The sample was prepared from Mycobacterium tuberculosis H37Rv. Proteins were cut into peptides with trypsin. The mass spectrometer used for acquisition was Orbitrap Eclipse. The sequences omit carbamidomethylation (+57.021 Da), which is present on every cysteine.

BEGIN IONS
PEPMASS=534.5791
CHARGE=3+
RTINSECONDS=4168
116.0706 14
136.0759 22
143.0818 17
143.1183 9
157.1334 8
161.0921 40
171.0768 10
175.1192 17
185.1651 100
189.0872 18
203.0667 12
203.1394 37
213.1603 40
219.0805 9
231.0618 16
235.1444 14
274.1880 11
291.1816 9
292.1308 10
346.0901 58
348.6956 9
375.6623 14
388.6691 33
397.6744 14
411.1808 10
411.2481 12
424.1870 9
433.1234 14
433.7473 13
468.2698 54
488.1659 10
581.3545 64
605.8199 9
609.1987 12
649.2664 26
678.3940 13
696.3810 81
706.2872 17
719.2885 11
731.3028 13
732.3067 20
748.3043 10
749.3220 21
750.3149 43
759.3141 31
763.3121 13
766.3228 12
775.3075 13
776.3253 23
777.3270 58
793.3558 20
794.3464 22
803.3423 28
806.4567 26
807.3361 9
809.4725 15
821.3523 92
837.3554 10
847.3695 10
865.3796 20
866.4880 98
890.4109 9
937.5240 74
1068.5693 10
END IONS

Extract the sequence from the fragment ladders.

The precursor at m/z 534.5791 with charge 3+ has a neutral mass of 1600.715 Da.

y series, reading in from the C-terminus, initial value water plus a proton (19.018):
y1 175.1192: +156.1014 = R
y2 274.1880: +99.0688 = V
y3 411.2481: +137.0601 = H
y4 468.2698: +57.0217 = G
y5 581.3545: +113.0847 = L/I
y6 696.3810: +115.0265 = D
y7 809.4725: +113.0915 = L/I
y8 866.4880: +57.0155 = G
y9 937.5240: +71.0360 = A
y10 1068.5693: +131.0453 = M
Beyond the last y ion, up to the whole peptide (MH+): 533.15 = an unread stretch

These singly charged ions give only part of the sequence: [gap 533.15]MAGLDLGHVR. L stands for leucine or isoleucine, which have the same mass.

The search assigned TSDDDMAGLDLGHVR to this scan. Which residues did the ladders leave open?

533.15 = TSDDD (calculated 533.161)
Peptide mass: 1600.715 Da (calculated).

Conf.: very strong, 99%
Interpreted peaks:
161.0921 → a2
171.0768 → b2-H2O
175.1192 → y1
189.0872 → b2
274.1880 → y2
291.1816 → y5²⁺
346.0901 → int. DDD
348.6956 → y6²⁺
411.2481 → y3
433.1234 → int. SDDD
433.7473 → y8²⁺
468.2698 → y4
581.3545 → y5
696.3810 → y6
809.4725 → y7
866.4880 → y8
937.5240 → y9
1068.5693 → y10